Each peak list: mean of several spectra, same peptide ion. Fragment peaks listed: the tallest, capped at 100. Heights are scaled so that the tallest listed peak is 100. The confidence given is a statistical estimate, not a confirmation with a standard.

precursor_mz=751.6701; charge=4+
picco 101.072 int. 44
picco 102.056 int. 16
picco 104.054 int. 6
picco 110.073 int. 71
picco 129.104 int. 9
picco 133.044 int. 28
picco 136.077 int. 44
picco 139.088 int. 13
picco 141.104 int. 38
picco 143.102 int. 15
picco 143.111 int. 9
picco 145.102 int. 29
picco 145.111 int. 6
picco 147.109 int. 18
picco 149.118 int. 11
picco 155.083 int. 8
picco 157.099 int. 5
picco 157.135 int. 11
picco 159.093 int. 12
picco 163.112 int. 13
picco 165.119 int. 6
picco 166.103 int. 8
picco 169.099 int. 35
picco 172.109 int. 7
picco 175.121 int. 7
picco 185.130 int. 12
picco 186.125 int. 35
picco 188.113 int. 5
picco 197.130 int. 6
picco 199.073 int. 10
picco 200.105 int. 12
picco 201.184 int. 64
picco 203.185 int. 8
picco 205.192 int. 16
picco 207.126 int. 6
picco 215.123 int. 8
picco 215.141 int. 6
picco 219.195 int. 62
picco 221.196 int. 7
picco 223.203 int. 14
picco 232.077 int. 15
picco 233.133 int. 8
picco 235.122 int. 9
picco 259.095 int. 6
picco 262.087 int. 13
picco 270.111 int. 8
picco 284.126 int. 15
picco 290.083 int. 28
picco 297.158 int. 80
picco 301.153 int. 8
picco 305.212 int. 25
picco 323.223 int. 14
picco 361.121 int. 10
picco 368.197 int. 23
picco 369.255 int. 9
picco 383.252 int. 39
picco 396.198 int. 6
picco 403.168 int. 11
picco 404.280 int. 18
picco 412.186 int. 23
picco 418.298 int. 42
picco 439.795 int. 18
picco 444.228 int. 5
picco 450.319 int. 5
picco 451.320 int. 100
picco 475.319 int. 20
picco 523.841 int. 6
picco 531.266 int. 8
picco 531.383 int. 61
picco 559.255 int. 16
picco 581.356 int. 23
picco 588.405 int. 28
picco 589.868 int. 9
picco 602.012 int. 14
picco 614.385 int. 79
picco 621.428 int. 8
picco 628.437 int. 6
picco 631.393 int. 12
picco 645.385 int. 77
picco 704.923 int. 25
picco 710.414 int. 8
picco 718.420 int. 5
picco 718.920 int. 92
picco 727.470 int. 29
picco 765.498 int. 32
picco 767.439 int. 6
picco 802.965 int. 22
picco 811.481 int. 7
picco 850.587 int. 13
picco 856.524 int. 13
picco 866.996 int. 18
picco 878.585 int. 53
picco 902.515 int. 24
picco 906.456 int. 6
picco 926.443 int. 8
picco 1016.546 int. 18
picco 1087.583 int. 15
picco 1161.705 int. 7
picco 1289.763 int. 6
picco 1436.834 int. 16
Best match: [iTRAQ8plex]-LLPHIPADQFPAQALAC[Carbamidomethyl]ELYK[iTRAQ8plex]
Assignment confidence: near certain
Elemental formula: C125[13C]14H219N33[15N]2O36S | Theoretical neutral mass: 3002.6513 Da | Bond coverage: 19 of 20 | Protein match: Tryptophanase (tnaA, P0A853) | Position in protein: 367-387
Explained peaks:
ion	m/z
y1	451.32
y2	614.39
y3	727.47
y4	856.52
y5	1016.55
y6	1087.58
b1	418.30
b2	531.38
b3	628.44
b4	765.50
b4^2	383.25
b5	878.59
b5^2	439.80
b7^2	523.84
b8	1161.71
b8^2	581.36
b9	1289.76
b9^2	645.39
b10	1436.83
b10^2	718.92
b11^2	767.44
b12^2	802.97
b13^2	867.00
b14^2	902.52
b10-NH3^2	710.41
a5	850.59
PA-CO internal	141.10
AL-CO internal	157.14
PA internal	169.10
AQ-CO internal	172.11
AL internal	185.13
AQ internal	200.11
PH-CO internal	207.13
AC[Carbamidomethyl] internal	232.08
PH internal	235.12
C[Carbamidomethyl]E-CO internal	262.09
PAD internal	284.13
C[Carbamidomethyl]E internal	290.08
PAQ internal	297.16
AC[Carbamidomethyl]E internal	361.12
PAQA internal	368.20
C[Carbamidomethyl]EL internal	403.17
PADQ internal	412.19
QFPA internal	444.23
PADQF internal	559.26
imm. Q	101.07
imm. E	102.06
imm. H	110.07
imm. C(cam)	133.04
imm. Y	136.08
cleaved tag	305.21

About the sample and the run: Species: Escherichia coli. Tandem mass spectra were obtained by HCD.